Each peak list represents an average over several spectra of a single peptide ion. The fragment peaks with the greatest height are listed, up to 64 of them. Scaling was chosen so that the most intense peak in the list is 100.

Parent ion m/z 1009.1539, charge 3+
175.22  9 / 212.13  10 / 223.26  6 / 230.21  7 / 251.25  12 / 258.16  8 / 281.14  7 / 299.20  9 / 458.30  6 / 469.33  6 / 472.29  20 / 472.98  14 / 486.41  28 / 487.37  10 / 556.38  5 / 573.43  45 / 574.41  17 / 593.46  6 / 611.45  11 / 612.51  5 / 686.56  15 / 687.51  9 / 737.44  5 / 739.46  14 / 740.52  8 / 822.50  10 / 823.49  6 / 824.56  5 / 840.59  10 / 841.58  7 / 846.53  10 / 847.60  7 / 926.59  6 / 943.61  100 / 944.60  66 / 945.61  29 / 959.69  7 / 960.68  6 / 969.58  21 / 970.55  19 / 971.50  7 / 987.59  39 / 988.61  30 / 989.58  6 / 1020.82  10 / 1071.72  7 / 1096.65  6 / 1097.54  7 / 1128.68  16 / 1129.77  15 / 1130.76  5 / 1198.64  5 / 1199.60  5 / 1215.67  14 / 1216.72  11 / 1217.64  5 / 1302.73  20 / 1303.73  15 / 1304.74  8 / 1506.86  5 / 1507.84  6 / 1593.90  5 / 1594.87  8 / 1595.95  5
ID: HLSSSVQTFPNSFSGFSSGQPC[+57.0215]ISPLTR
Confidence in the match: 0.99
Modified residues: carbamidomethylation on C22; Chemical formula: C132H201N37O43S; Calculated monoisotopic mass: 3024.4400 Da; Intensity explained: 71%; Bond coverage: 17 of 27
Peak labels: 943.61 y8+, 944.60 y8+ M+1, 573.43 y5+, 987.59 b9+, 988.61 b9+ M+1, 486.41 y4+, 472.29 y8++, 1302.73 y12+, 574.41 y5+ M+1, 1128.68 y10+, 686.56 y6+, 1303.73 y12+ M+1, 739.46 b7+, 1215.67 y11+, 251.25 b2+, 1216.72 y11+ M+1, 611.45 b6+, 846.53 y7+, 840.59 b8+, 822.50 b8-H2O+, 487.37 y4+ M+1, 687.51 y6+ M+1, 175.22 y1+, 740.52 b7+ M+1, 258.16 y2-H2O+, 1071.72 y9+, 847.60 y7+ M+1, 841.58 b8+ M+1, 593.46 b6-H2O+, 223.26 a2+, 469.33 y4-NH3+, 926.59 y8-NH3+, 556.38 y5-NH3+, 1593.90 y15+, 1506.86 y14+, 612.51 b6+ M+1

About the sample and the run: Sample from Zea mays. Precursor fragmentation: HCD. Fragment masses are of low resolution, good to about 0.5 m/z.